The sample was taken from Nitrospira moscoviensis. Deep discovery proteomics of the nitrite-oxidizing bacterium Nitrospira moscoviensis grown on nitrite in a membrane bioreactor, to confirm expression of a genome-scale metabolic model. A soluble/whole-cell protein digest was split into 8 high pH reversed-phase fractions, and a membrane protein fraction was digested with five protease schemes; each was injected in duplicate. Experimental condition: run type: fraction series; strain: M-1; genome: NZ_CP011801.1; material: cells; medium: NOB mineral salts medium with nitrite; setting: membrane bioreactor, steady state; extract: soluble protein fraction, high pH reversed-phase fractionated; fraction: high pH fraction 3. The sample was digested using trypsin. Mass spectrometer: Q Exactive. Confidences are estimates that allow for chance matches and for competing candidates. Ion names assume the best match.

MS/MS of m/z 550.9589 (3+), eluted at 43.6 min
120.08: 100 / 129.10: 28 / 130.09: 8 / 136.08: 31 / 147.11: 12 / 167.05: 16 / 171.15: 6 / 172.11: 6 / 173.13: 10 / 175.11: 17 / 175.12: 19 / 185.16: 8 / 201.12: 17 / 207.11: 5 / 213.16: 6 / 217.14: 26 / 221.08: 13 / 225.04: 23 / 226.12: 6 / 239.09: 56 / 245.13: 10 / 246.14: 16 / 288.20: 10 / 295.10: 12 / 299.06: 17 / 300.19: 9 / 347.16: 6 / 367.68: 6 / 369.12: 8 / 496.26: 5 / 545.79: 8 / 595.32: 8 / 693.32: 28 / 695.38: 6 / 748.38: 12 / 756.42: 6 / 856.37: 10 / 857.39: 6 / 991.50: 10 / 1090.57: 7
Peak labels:
- y1, 147.11
- y7, 748.38
- y9, 991.50
- y9++, 496.26
- y10, 1090.57
- y10++, 545.79
- y11++, 595.32
- y13++, 695.38
- y1-H2O, 129.10
- y1-NH3, 130.09
- internal-SLV, 300.19
- imm(F), 120.08
Candidate: GGFSLVVDKGSEQTVK, probability 0.90
Modified residues: none
Explained intensity: 35%
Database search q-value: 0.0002
Organism: Nitrospira moscoviensis
Stretches of unproven order: G1-F3, S4-L5, D8-K9, G10-V15